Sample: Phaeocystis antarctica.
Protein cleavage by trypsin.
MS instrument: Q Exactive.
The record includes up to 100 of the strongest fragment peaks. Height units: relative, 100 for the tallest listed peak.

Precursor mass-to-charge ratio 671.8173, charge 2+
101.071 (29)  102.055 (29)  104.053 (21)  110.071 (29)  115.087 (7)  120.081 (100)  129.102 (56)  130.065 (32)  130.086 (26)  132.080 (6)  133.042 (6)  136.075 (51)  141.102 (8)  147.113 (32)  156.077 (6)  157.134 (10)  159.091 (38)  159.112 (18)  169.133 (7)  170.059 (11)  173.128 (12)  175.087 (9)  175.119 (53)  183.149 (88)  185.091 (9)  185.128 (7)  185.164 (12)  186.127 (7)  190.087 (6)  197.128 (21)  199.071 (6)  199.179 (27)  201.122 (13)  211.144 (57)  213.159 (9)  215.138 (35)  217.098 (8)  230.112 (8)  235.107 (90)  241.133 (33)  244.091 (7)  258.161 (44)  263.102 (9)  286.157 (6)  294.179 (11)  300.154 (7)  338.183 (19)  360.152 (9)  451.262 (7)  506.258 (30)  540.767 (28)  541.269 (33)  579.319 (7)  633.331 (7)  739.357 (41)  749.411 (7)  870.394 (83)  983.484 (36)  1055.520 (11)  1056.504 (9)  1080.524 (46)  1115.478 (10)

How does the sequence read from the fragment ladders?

The precursor m/z of 671.8173 at charge 2+ translates to a neutral mass of 1341.620 Da.

y ladder (C-terminus first), start = water + proton (19.018):
y1 175.119: +156.101 = R
y2 338.183: +163.064 = Y
y3 451.262: +113.079 = L/I
y4 579.319: +128.057 = Q
y5 739.357: +160.038 = C(+57.02)
y6 870.394: +131.037 = M
y7 983.484: +113.090 = L/I
y8 1080.524: +97.040 = P
Between the last y ion and the whole peptide (MH+): 262.10 = a mass that would fit D + F

b-ion ladder, read starting at the N-terminus, from a single proton (1.007):
b2 263.102: +262.095 = a mass that would fit D + F, or M + M
b3 360.152: +97.050 = P

Reading, N- to C-terminus: [262.095]PLMC[Carbamidomethyl]QLYR (unresolved stretches are given as masses). Read L as L or I.

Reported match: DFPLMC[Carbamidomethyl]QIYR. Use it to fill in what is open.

DF weighs 262.095, for the gap of 262.095.
The peptide's calculated mass is 1341.621 Da.

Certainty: 0.99
Fragment ions: imm Q at 101.07; imm M at 104.05; imm F at 120.08; imm C(cam) at 133.04; imm Y at 136.08; y1 at 175.12; internal PL-CO at 183.15; internal PL at 211.14; a2 at 235.11; b2 at 263.10; y2 at 338.18; b3 at 360.15; y3 at 451.26; y8²⁺ at 540.77; y8²⁺ M+1 at 541.27; y4 at 579.32; y5 at 739.36; y6 at 870.39; y7 at 983.48; y8 at 1080.52